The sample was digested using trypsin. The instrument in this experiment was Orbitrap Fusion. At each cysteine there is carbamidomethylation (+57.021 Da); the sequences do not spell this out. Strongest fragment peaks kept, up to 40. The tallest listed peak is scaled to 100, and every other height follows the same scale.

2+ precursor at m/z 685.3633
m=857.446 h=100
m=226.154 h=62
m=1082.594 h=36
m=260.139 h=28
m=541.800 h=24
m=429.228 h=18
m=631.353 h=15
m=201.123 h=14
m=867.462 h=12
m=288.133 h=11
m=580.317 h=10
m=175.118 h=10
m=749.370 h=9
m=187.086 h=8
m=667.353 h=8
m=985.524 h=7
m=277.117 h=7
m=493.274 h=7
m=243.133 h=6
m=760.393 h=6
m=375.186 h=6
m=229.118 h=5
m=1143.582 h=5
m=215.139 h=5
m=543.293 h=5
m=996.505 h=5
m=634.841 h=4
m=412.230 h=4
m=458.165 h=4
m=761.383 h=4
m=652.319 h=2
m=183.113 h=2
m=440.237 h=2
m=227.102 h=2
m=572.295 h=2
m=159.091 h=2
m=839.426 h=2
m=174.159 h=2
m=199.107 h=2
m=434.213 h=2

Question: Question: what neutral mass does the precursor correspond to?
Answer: It comes to 1368.712 Da, via (m/z − 1.00728) × 2.

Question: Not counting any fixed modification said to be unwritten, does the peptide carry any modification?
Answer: None.

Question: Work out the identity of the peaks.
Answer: 175.12 [y1], 631.35 [y6], 760.39 [y7], 857.45 [y8], 429.23 [y8^2+], 493.27 [y9^2+], 1082.59 [y10], 541.80 [y10^2+], 634.84 [y11^2+], 288.13 [b2], 260.14 [a2], 199.11 [int(PE-CO)], 226.15 [int(PK)], 227.10 [int(PE)], 159.09 [Imm-W]

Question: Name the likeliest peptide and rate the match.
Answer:
- TWPKPEGATNLR - 99%
Probable co-eluting peptide: EVFESLSPAHQK [z=2] - 229.12 [b2], 412.23 [y3], 580.32 [y5], 667.35 [y6], 867.46 [y8], 996.51 [y9], 1143.58 [y10]